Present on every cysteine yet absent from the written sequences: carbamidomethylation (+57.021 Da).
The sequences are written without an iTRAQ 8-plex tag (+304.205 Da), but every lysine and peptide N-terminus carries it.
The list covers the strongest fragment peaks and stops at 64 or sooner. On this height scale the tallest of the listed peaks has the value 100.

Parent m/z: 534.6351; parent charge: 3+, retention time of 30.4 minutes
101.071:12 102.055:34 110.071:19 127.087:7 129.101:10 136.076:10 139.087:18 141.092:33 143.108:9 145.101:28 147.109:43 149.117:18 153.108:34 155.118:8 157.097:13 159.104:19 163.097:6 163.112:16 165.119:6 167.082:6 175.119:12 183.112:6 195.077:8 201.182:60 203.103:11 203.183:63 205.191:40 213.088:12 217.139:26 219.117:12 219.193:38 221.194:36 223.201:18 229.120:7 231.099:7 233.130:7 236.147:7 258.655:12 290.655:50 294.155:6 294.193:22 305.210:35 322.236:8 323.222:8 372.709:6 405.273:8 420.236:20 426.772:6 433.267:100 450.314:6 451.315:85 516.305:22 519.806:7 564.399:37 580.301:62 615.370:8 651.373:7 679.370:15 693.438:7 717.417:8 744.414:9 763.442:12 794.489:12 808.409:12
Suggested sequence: QM[Oxidation]VETELK, 99%
Mods: oxidation on M2
Elemental formula: C55[13C]14H120N16[15N]2O22S
Error: -7.5 ppm
Explained intensity: 36%
Bond coverage: 7 of 7
Precursor neutral mass: 1600.883 Da
Residues the ladder does not order: none
Ions assigned:
101.071 12 Q immonium
102.055 34 E immonium
110.071 19 unknown
127.087 7 unknown
129.101 10 unknown
136.076 10 unknown
139.087 18 unknown
141.092 33 unknown
143.108 9 unknown
145.101 28 unknown
147.109 43 unknown
149.117 18 unknown
153.108 34 unknown
155.118 8 unknown
157.097 13 unknown
159.104 19 unknown
163.097 6 unknown
163.112 16 unknown
165.119 6 unknown
167.082 6 unknown
175.119 12 unknown
183.112 6 unknown
195.077 8 unknown
201.182 60 unknown
203.103 11 unknown
203.183 63 unknown
205.191 40 unknown
213.088 12 unknown
217.139 26 unknown
219.117 12 unknown
219.193 38 unknown
221.194 36 unknown
223.201 18 unknown
229.120 7 unknown
231.099 7 unknown
233.130 7 unknown
236.147 7 unknown
258.655 12 unknown
290.655 50 unknown
294.155 6 unknown
294.193 22 unknown
305.210 35 whole tag
322.236 8 unknown
323.222 8 unknown
372.709 6 unknown
405.273 8 a1
420.236 20 unknown
426.772 6 unknown
433.267 100 b1
450.314 6 unknown
451.315 85 y1
516.305 22 b2-CH4SO
519.806 7 unknown
564.399 37 y2
580.301 62 b2
615.370 8 b3-CH4SO
651.373 7 a3
679.370 15 b3
693.438 7 y3
717.417 8 unknown
744.414 9 b4-CH4SO
763.442 12 unknown
794.489 12 y4
808.409 12 b4

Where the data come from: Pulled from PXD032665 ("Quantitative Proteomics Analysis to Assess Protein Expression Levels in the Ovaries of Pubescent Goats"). The sample derives from Capra hircus. The proteins had been digested by trypsin. Acquisition instrument: Q Exactive HF.